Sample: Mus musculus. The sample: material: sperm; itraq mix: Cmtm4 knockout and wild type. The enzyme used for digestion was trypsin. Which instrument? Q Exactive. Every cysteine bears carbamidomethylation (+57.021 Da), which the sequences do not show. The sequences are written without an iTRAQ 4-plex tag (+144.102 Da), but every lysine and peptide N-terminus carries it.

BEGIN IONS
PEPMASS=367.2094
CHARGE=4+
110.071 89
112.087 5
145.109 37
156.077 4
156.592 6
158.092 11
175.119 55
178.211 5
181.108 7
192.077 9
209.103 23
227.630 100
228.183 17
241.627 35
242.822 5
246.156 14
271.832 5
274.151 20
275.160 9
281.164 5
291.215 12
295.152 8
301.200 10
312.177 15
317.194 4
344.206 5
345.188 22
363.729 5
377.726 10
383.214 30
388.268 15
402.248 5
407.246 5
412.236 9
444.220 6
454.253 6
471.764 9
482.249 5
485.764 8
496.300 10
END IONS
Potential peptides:
1. EAHKSEIAHR | confident, 99%
Elemental formula: C57[13C]6H104N20[15N]2O18
Calculated monoisotopic mass: 1464.8041 Da
Bonds covered: 9 of 9
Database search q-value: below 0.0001
Protein: Albumin (Alb, P07724)
Protein's organism: Mus musculus
Order not fixed by the main ion series: none
Peak annotations:
  175.119 y1
  312.177 y2
  156.592 y2++
  383.214 y3
  496.300 y4
  274.151 b1
  345.188 b2
  482.249 b3
  241.627 b3++
  377.726 b4++
  281.164 b5+++
  485.764 b6++
  158.092 y1-NH3
  295.152 y2-NH3
  412.236 b5-H2O++
  246.156 a1
  317.194 a2
  454.253 a3
  181.108 internal AH-CO
  209.103 internal AH
  110.071 immonium H
  112.087 immonium R-NH3
  145.109 intact tag